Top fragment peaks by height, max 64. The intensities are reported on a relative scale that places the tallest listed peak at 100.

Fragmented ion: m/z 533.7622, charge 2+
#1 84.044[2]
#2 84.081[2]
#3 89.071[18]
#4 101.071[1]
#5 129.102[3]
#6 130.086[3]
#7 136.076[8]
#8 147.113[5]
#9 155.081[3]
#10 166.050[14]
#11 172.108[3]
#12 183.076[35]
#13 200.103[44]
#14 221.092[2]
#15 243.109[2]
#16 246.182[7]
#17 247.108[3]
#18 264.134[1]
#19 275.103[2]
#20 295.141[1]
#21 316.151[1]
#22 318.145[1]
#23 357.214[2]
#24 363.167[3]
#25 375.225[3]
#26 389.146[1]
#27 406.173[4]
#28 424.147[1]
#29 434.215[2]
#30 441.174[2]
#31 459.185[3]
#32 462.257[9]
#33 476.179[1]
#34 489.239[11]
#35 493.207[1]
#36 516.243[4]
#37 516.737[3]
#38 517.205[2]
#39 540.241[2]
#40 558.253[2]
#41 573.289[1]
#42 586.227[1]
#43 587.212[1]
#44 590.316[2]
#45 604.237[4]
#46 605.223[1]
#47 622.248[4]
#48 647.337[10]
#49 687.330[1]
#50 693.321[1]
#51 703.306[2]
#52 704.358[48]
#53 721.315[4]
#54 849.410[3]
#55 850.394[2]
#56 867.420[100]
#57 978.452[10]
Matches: {"AQYGGQSEVK": 0.99}
Theoretical neutral mass: 1065.5091 Da
Precursor mass error: +0.7 ppm
Bond coverage: 8 of 9
Source protein: Plastid-lipid-associated protein 8 (KIW84_060874, A0A9D4W436)
Protein positions: 194-203
Protein's organism: Pisum sativum
Observed mass: 1065.510 Da
Stretches of unproven order: A1-Q2
Matched peaks: imm E-H2O = 84.044; imm K-NH3 = 84.081; imm Q = 101.071; y1-H2O = 129.102; y1-NH3 = 130.086; imm Y = 136.076; y1 = 147.113; a2 = 172.108; b2-NH3 = 183.076; b2 = 200.103; int. YG = 221.092; int. GGQ = 243.109; y2 = 246.182; int. SEV = 316.151; y3-H2O = 357.214; b3 = 363.167; y3 = 375.225; int. QYGG = 406.173; y8^2 = 434.215; y4 = 462.257; y9-H2O^2 = 489.239; y5-NH3 = 573.289; y5 = 590.316; y6 = 647.337; y7-NH3 = 687.330; y7 = 704.358; y8-H2O = 849.410; y8-NH3 = 850.394; y8 = 867.420; y9-NH3 = 978.452

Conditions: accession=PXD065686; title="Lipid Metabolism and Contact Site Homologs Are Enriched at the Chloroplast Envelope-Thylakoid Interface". The sample material stems from Lathyrus oleraceus. Experimental condition: material: chloroplast membrane fraction; extract: sucrose gradient membrane fraction, in-gel tryptic digest. Protease for the digest: trypsin. The measurements were made on Orbitrap Eclipse.